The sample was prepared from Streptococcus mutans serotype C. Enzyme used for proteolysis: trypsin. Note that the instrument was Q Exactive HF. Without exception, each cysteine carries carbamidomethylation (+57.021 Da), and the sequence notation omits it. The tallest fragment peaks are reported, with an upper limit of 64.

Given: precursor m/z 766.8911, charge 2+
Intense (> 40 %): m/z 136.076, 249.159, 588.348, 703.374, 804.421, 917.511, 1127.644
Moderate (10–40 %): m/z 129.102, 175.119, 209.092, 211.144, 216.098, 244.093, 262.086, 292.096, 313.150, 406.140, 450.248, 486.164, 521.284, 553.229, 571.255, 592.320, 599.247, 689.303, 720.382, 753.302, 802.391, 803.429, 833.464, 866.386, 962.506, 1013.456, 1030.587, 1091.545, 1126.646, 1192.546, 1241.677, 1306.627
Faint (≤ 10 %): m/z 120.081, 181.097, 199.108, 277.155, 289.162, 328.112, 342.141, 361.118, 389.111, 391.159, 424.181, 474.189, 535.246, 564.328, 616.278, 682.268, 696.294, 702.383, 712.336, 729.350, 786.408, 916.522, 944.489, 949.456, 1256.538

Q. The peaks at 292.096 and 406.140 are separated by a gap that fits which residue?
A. gap=114.044; residue=asparagine (N); residue mass=114.043

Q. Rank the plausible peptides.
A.
* SGM[+15.9949]NPLITN[+0.9840]SLVNR (0.99)

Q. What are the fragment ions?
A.
* 175.119 = y1
* 211.144 = int. PL
* 262.086 = int. M[+15.9949]N
* 289.162 = y2
* 292.096 = b3
* 342.141 = b4-CH4SO
* 389.111 = b4-NH3
* 406.140 = b4
* 450.248 = y8-H2O 2+
* 486.164 = b5-NH3
* 564.328 = y10 2+
* 588.348 = y5
* 599.247 = b6-NH3
* 616.278 = b6
* 703.374 = y6
* 712.336 = b7-NH3
* 729.350 = b7
* 786.408 = y7-H2O
* 804.421 = y7
* 917.511 = y8
* 1030.587 = y9
* 1127.644 = y10
* 1241.677 = y11